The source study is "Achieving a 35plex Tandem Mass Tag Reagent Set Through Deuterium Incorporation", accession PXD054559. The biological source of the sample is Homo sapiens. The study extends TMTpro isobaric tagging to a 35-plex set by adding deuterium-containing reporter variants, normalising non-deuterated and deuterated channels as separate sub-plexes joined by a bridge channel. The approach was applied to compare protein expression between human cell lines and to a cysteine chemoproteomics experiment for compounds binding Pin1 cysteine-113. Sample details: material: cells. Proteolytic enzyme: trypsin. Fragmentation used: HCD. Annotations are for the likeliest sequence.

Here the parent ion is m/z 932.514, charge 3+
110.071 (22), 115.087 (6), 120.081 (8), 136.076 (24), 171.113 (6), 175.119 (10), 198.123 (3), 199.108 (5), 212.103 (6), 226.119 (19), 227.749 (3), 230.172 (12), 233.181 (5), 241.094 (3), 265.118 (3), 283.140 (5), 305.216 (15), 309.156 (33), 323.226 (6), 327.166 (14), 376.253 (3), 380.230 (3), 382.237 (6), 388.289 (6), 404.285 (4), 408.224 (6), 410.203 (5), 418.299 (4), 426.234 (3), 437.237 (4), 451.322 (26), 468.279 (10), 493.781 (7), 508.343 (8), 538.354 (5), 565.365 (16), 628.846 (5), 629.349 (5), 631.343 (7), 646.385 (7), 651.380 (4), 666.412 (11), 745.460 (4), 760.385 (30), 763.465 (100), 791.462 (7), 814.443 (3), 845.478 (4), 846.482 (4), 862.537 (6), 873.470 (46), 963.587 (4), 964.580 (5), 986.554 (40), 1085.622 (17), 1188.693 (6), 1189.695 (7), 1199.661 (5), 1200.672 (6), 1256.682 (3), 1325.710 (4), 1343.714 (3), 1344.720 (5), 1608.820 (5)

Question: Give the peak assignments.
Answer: 451.322 (y1), 508.343 (y2), 565.365 (y3), 666.412 (y4), 763.465 (y5), 382.237 (y5++), 862.537 (y6), 963.587 (y7), 1188.693 (y9), 468.279 (b1), 631.343 (b2), 760.385 (b3), 873.470 (b4), 986.554 (b5), 1085.622 (b6), 1199.661 (b7), 1256.682 (b8), 1343.714 (b9), 745.460 (y5-H2O), 1325.710 (b9-H2O), 845.478 (a4), 171.113 (int. TP-CO), 198.123 (int. PQ-CO), 199.108 (int. TP), 226.119 (int. PQ), 265.118 (int. YT), 309.156 (int. TPQ-H2O), 327.166 (int. TPQ), 426.234 (int. PQTV), 136.076 (imm(Y)), 305.216 (intact tag), 846.482 (a4 isotope), 1189.695 (y9 isotope), 1200.672 (b7 isotope), 1344.720 (b9 isotope)

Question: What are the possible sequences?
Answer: (+304.21)-YYELIVNGSYTPQTVPTGGK(+304.21) (99%)

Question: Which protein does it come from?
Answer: Histone-lysine N-methyltransferase SETD1A (SETD1A, O15047), residues 179 to 198.